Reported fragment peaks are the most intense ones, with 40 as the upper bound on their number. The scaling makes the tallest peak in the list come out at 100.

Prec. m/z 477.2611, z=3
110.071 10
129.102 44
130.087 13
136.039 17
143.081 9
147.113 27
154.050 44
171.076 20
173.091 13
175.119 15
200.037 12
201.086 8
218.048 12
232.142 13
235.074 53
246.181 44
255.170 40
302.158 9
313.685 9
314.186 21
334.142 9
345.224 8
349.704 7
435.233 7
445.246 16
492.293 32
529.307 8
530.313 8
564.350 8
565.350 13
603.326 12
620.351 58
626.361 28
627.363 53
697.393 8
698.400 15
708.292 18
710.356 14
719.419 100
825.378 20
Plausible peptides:
* AEVEDKVYVHLK	0.60
Precursor neutral mass: 1428.761 Da
Labelled peaks: 129.102 -> y1-18; 492.293 -> y8-18^2+; 147.113 -> y1; 130.087 -> y1-17; 173.091 -> a2; 110.071 -> H immonium; 201.086 -> b2
Likely interfering peptide: SM[Oxidation]VQFIGR (2+), giving 175.119 -> y1; 232.142 -> y2; 235.074 -> b2; 334.142 -> b3; 345.224 -> y3; 620.351 -> y5; 719.419 -> y6

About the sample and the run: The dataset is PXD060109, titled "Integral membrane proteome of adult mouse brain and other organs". The sample is from Mus musculus. The peptides come from proteins digested with trypsin.